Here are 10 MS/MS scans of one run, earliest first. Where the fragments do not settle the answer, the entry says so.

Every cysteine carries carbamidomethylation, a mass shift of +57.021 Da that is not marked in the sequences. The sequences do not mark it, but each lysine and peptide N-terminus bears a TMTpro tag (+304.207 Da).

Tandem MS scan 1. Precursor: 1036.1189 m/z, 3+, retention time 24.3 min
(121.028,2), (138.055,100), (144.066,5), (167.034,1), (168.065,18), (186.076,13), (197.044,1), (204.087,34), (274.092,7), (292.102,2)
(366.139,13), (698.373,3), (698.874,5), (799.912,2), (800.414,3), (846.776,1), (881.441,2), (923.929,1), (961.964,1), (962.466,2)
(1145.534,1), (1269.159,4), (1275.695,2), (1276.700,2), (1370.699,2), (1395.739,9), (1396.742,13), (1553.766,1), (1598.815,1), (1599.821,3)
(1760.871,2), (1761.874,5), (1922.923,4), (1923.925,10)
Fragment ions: -
Likeliest peptide: not identified

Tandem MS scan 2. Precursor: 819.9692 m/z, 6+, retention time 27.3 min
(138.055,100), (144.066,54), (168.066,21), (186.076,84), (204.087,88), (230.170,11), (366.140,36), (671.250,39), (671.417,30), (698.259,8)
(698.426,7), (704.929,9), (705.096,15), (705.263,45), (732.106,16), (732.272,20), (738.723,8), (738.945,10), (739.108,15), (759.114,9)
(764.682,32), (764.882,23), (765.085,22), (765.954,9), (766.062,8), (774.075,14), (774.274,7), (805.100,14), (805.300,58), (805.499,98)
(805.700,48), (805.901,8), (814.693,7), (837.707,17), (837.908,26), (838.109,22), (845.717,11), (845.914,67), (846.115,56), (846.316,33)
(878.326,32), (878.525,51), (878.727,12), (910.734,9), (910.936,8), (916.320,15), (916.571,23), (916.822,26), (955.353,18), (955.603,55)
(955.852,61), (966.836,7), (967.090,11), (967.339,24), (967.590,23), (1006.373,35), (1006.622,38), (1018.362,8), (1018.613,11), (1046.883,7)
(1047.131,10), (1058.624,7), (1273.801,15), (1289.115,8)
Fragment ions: -
Likeliest peptide: none found

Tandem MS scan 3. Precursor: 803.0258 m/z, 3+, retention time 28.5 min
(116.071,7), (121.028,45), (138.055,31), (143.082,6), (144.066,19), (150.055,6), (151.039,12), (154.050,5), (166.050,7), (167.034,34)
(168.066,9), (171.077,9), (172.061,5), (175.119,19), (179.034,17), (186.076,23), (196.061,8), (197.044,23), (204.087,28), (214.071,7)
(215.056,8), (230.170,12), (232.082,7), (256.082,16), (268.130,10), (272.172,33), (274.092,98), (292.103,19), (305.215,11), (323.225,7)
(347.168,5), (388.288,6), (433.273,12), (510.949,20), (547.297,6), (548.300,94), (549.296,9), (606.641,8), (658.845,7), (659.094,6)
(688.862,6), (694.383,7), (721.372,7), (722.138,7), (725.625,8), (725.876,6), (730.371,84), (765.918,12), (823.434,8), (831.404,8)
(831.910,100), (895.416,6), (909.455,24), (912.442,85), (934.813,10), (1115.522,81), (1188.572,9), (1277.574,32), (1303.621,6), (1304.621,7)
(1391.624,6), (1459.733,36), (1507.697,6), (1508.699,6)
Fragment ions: [(175.12, "y1"), (272.17, "y2"), (912.44, "y8"), (433.27, "b1"), (548.30, "b2"), (1188.57, "b8"), (895.42, "y8-17"), (138.06, "ox HexNAc fragment"), (144.07, "ox HexNAc fragment"), (168.07, "ox HexNAc-2H2O"), (186.08, "ox HexNAc-H2O"), (204.09, "ox HexNAc"), (274.09, "ox NeuAc-H2O"), (292.10, "ox NeuAc"), (730.37, "Y0(2+)"), (831.91, "Y1(2+)"), (1459.73, "Y0"), (305.22, "tag ion")]
Likeliest peptide: QDPPETSEPR plus O-linked sugar of composition HexNAc1Hex1NeuAc2 (+947.323 Da), site not determined
Estimated confidence: probable

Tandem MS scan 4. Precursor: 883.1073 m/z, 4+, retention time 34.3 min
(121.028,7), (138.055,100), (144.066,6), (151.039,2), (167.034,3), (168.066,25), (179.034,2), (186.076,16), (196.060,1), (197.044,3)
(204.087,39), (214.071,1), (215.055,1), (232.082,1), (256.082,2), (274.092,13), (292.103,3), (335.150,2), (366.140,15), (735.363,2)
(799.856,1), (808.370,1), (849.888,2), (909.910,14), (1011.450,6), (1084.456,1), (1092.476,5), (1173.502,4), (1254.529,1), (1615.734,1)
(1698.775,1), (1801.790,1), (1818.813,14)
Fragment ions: [(335.15, "y2"), (735.36, "b3"), (138.06, "ox HexNAc fragment"), (144.07, "ox HexNAc fragment"), (168.07, "ox HexNAc-2H2O"), (186.08, "ox HexNAc-H2O"), (204.09, "ox HexNAc"), (274.09, "ox NeuAc-H2O"), (292.10, "ox NeuAc"), (366.14, "ox HexHexNAc"), (808.37, "Y0(2+)"), (909.91, "Y1(2+)"), (1011.45, "Y2(2+)"), (1092.48, "Y3(2+)"), (1173.50, "Y4(2+)"), (1254.53, "Y5(2+)"), (1615.73, "Y0"), (1818.81, "Y1")]
Likeliest peptide: EWDN[Glycan:HexNAc4Hex5NeuAc1]TTTECR
Estimated confidence: probable
Calculated monoisotopic mass: 3528.4039 Da; Intensity explained: 90%; Bond coverage: 2 of 9

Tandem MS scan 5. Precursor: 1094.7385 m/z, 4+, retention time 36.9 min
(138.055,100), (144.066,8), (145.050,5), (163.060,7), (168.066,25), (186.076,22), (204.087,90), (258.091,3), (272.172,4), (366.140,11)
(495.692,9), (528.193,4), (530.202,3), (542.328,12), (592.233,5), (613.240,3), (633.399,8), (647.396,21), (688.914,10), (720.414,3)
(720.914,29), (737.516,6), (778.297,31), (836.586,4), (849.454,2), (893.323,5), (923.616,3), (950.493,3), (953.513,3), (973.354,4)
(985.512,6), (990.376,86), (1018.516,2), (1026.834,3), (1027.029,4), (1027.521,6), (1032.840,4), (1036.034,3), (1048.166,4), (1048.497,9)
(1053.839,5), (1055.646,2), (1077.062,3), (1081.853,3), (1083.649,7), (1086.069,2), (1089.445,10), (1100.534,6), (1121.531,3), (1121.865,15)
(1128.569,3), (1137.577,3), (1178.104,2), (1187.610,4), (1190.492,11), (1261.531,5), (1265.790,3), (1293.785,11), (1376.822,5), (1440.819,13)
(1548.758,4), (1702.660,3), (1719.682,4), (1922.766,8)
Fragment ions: [(272.17, "y2"), (592.23, "y4"), (778.30, "y6"), (893.32, "y7"), (990.38, "y8"), (495.69, "y8(2+)"), (1089.45, "y9"), (1190.49, "y10"), (1261.53, "y11"), (1719.68, "y15"), (737.52, "b1"), (836.59, "b2"), (923.62, "b3"), (1083.65, "b4"), (542.33, "b4(2+)"), (1293.79, "b6"), (647.40, "b6(2+)"), (1440.82, "b7"), (720.91, "b7(2+)"), (849.45, "b9(2+)"), (985.51, "b12(2+)"), (1036.03, "b13(2+)"), (973.35, "y8-17"), (1702.66, "y15-17"), (1376.82, "b7-64"), (1027.03, "b13-18(2+)"), (1027.52, "b13-17(2+)"), (1077.06, "b14-17(2+)"), (1055.65, "a4"), (1265.79, "a6"), (138.06, "ox HexNAc fragment"), (144.07, "ox HexNAc fragment"), (168.07, "ox HexNAc-2H2O"), (186.08, "ox HexNAc-H2O"), (204.09, "ox HexNAc"), (366.14, "ox HexHexNAc"), (528.19, "ox Hex2HexNAc"), (1053.84, "Y0(3+)"), (1121.53, "Y1(3+)"), (258.09, "internal CP"), (530.20, "internal PCSNA")]
Likeliest peptide: KVSCPIM[Oxidation]PCSN[Glycan:HexNAc2Hex5]ATVPDGECCPR
Estimated confidence: probable
Calculated monoisotopic mass: 4374.9165 Da; Intensity explained: 84%; Bond coverage: 15 of 21

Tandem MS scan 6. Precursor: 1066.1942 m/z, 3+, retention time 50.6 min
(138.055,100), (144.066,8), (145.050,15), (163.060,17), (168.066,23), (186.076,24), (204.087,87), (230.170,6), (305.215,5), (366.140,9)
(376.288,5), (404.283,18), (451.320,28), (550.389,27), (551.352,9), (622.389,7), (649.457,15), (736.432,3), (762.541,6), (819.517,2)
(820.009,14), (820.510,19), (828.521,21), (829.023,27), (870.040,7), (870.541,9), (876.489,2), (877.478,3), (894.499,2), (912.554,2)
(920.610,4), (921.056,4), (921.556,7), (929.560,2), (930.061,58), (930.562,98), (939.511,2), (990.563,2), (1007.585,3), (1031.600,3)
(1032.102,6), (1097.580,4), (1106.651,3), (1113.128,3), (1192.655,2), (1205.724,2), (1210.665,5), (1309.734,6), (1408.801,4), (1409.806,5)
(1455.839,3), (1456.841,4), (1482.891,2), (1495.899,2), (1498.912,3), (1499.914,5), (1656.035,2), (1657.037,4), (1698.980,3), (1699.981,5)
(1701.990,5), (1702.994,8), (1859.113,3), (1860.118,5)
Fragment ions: [(451.32, "y1"), (550.39, "y2"), (649.46, "y3"), (762.54, "y4"), (920.61, "y6"), (404.28, "b1"), (551.35, "b2"), (622.39, "b3"), (736.43, "b4"), (894.50, "b6"), (1007.59, "b7"), (1106.65, "b8"), (1205.72, "b9"), (876.49, "b6-18"), (877.48, "b6-17"), (990.56, "b7-17"), (376.29, "a1"), (138.06, "ox HexNAc fragment"), (144.07, "ox HexNAc fragment"), (168.07, "ox HexNAc-2H2O"), (186.08, "ox HexNAc-H2O"), (204.09, "ox HexNAc"), (366.14, "ox HexHexNAc"), (828.52, "Y0(2+)"), (930.06, "Y1(2+)"), (1031.60, "Y2(2+)"), (1656.04, "Y0"), (1859.11, "Y1"), (305.22, "tag ion"), (829.02, "Y0(2+) iso1"), (930.56, "Y1(2+) iso1"), (1032.10, "Y2(2+) iso1"), (1657.04, "Y0 iso1"), (1860.12, "Y1 iso1")]
Likeliest peptide: VFAN[Glycan:HexNAc2Hex7]GTLVVK
Estimated confidence: probable
Calculated monoisotopic mass: 3195.5552 Da; Intensity explained: 78%; Bond coverage: 8 of 9

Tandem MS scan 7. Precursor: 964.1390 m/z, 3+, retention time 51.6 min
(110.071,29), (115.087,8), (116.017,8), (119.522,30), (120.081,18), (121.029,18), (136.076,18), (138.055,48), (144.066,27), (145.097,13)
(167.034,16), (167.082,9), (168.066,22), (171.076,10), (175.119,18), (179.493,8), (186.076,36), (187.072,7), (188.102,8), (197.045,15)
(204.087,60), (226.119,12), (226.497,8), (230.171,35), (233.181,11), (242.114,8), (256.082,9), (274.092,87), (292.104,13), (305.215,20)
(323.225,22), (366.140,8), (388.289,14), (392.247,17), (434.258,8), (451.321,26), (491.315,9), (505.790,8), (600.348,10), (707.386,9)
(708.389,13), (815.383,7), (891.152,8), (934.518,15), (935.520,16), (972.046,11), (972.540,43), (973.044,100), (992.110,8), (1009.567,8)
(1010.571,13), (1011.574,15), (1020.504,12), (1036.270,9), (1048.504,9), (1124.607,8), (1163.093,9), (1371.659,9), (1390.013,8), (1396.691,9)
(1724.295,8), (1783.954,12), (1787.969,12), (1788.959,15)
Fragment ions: [(451.32, "y1"), (1009.57, "y6"), (392.25, "b1"), (491.32, "b2"), (707.39, "b4"), (934.52, "b6"), (138.06, "ox HexNAc fragment"), (144.07, "ox HexNAc fragment"), (168.07, "ox HexNAc-2H2O"), (186.08, "ox HexNAc-H2O"), (204.09, "ox HexNAc"), (274.09, "ox NeuAc-H2O"), (292.10, "ox NeuAc"), (366.14, "ox HexHexNAc"), (972.05, "Y0(2+)"), (305.22, "tag ion"), (935.52, "b6 iso1")]
Likeliest peptide: SVSEINPTTQMK + O-linked sugar of composition HexNAc1Hex1NeuAc2 (+947.323 Da) (site open)
Estimated confidence: probable

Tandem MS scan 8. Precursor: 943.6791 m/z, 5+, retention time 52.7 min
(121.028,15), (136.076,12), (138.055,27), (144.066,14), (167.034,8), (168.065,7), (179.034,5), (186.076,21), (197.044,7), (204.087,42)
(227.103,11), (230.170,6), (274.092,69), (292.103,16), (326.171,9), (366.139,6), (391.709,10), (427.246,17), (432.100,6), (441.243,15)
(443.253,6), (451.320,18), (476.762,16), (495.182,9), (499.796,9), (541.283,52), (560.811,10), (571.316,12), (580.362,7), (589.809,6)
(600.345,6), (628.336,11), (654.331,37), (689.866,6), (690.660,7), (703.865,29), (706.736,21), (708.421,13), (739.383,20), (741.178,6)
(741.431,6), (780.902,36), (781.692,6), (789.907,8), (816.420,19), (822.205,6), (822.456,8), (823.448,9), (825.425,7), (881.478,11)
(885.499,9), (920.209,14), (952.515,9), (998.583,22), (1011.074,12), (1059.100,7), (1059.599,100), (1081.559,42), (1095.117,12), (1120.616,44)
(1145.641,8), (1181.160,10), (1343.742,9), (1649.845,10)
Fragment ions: -
Likeliest peptide: unidentified

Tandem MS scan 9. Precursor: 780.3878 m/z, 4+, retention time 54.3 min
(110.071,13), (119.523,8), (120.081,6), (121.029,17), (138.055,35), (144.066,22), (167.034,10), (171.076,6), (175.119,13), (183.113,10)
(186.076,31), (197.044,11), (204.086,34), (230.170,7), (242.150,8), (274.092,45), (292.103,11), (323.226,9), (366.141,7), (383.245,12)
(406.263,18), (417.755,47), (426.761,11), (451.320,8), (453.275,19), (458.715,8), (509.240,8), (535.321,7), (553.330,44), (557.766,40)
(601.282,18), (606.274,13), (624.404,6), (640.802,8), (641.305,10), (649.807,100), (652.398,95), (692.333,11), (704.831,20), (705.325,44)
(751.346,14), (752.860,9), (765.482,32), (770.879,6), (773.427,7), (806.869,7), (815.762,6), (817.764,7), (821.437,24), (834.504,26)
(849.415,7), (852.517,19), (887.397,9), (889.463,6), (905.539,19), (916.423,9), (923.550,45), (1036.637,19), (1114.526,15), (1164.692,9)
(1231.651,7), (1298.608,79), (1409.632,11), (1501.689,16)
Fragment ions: [(175.12, "y1"), (692.33, "y6"), (916.42, "y8"), (458.72, "y8(2+)"), (509.24, "y9(2+)"), (1114.53, "y10"), (557.77, "y10(2+)"), (601.28, "y11(2+)"), (1298.61, "y12"), (649.81, "y12(2+)"), (849.42, "y16(2+)"), (406.26, "b1"), (553.33, "b2"), (652.40, "b3"), (765.48, "b4"), (852.52, "b5"), (923.55, "b6"), (1036.64, "b7"), (1164.69, "b8"), (640.80, "y12-18(2+)"), (1409.63, "y13-17"), (704.83, "y13-18(2+)"), (705.33, "y13-17(2+)"), (535.32, "b2-18"), (834.50, "b5-18"), (905.54, "b6-18"), (624.40, "a3"), (138.06, "ox HexNAc fragment"), (144.07, "ox HexNAc fragment"), (186.08, "ox HexNAc-H2O"), (204.09, "ox HexNAc"), (274.09, "ox NeuAc-H2O"), (292.10, "ox NeuAc"), (366.14, "ox HexHexNAc"), (821.44, "Y0(3+)"), (1231.65, "Y0(2+)"), (242.15, "internal LQ"), (110.07, "imm H"), (120.08, "imm F"), (641.31, "y12-18(2+) iso1")]
Likeliest peptide: TFVLSALQPSPTHSSSNTQR + O-linked sugar of composition HexNAc1Hex1NeuAc1 (+656.228 Da) (site open)
Estimated confidence: probable

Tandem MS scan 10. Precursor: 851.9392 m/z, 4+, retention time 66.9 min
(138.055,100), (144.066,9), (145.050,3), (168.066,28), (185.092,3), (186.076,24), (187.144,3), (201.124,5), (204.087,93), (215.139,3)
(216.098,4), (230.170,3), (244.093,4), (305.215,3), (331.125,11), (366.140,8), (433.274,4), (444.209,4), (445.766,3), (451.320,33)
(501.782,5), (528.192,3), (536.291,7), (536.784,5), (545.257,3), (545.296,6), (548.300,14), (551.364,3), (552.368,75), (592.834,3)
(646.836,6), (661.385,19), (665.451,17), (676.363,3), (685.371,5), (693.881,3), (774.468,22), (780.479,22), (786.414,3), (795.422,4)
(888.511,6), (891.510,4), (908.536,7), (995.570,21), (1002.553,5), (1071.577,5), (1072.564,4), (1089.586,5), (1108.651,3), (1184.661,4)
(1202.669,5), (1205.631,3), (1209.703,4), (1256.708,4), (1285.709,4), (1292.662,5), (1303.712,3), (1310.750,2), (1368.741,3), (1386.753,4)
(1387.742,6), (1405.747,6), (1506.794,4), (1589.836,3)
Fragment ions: -
Likeliest peptide: no peptide assigned

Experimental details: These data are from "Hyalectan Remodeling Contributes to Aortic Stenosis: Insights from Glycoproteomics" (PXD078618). The sample was prepared from Homo sapiens. Glycoproteomic profiling of human aortic valve leaflets to study extracellular matrix and proteoglycan (hyalectan) remodeling in calcific aortic valve disease. Control valves from transplant donors were compared with noncalcified and calcified regions of diseased valves, multiplexed by TMTpro labelling with a pooled reference channel. Conditions of this sample: material: aortic valve leaflet; extract: guanidine HCl extract, glycopeptide enriched (HILIC-Z); multiplexed groups: control valve, noncalcified and calcified regions of diseased valve, pooled reference. Protease for the digest: trypsin. Which instrument and fragmentation? Orbitrap Ascend and HCD.